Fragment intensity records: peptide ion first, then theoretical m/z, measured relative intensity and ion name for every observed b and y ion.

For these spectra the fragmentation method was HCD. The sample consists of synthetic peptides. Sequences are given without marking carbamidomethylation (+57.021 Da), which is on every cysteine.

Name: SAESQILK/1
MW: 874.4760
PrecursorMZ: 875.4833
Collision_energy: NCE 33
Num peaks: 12
147.11 19 y_1+
159.08 34 b_2+
260.20 31 y_2+
288.12 73 b_3+
373.28 36 y_3+
375.15 33 b_4+
501.34 15 y_4+
503.21 100 b_5+
588.37 33 y_5+
616.29 67 b_6+
717.41 8 y_6+
729.38 11 b_7+

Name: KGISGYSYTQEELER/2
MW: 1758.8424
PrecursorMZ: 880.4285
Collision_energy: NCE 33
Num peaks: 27
175.12 41 y_1+
186.12 19 b_2+
299.21 43 b_3+
304.16 7 y_2+
386.24 22 b_4+
417.25 24 y_3+
443.26 16 b_5+
546.29 24 y_4+
606.32 29 b_6+
675.33 20 y_5+
693.36 9 b_7+
803.39 21 y_6+
816.38 5 y_14++
856.42 9 b_8+
904.44 51 y_7+
957.47 6 b_9+
1067.50 44 y_8+
1085.53 6 b_10+
1154.53 100 y_9+
1214.57 7 b_11+
1317.60 34 y_10+
1343.61 7 b_12+
1374.62 60 y_11+
1461.65 86 y_12+
1574.73 10 y_13+
1585.74 2 b_14+
1631.75 34 y_14+

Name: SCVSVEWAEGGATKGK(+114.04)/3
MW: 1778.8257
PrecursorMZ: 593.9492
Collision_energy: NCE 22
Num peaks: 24
248.07 46 b_2+
261.16 19 y_1+
347.14 19 b_3+
366.70 9 y_7++
431.22 9 y_8++
434.17 4 b_4+
446.27 6 y_3+
466.74 8 y_9++
533.24 5 b_5+
547.32 15 y_4+
559.78 11 y_10++
618.36 10 y_5+
624.30 12 y_11++
662.28 17 b_6+
673.84 10 y_12++
675.38 28 y_6+
717.35 70 y_13++
732.40 72 y_7+
766.89 100 y_14++
848.36 12 b_7+
861.44 40 y_8+
919.40 9 b_8+
932.48 18 y_9+
1118.56 8 y_10+

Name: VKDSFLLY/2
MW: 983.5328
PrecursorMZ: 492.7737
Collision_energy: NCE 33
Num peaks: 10
182.08 100 y_1+
228.17 5 b_2+
295.17 34 y_2+
343.20 8 b_3+
345.69 2 b_6++
430.23 3 b_4+
577.30 21 b_5+
690.38 51 b_6+
803.47 15 b_7+
885.47 4 y_7+

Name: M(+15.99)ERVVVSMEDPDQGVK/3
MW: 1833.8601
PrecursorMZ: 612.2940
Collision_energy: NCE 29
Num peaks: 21
147.11 6 y_1+
303.20 5 y_3+
316.17 6 b_5++
322.17 23 y_6++
365.70 4 b_6++
379.69 6 y_7++
409.22 17 b_7++
431.26 12 y_4+
532.25 12 b_4+
546.29 6 y_5+
631.32 51 b_5+
643.34 100 y_6+
730.39 46 b_6+
758.37 46 y_7+
817.42 46 b_7+
887.41 52 y_8+
948.46 21 b_8+
1018.45 10 y_9+
1077.51 4 b_9+
1105.48 22 y_10+
1192.53 3 b_10+

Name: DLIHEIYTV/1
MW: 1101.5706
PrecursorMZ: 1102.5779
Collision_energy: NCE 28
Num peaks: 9
229.12 2 b_2+
342.20 1 b_3+
479.26 32 b_4+
608.30 100 b_5+
721.39 71 b_6+
761.38 19 y_6+
874.47 2 y_7+
884.45 35 b_7+
985.50 12 b_8+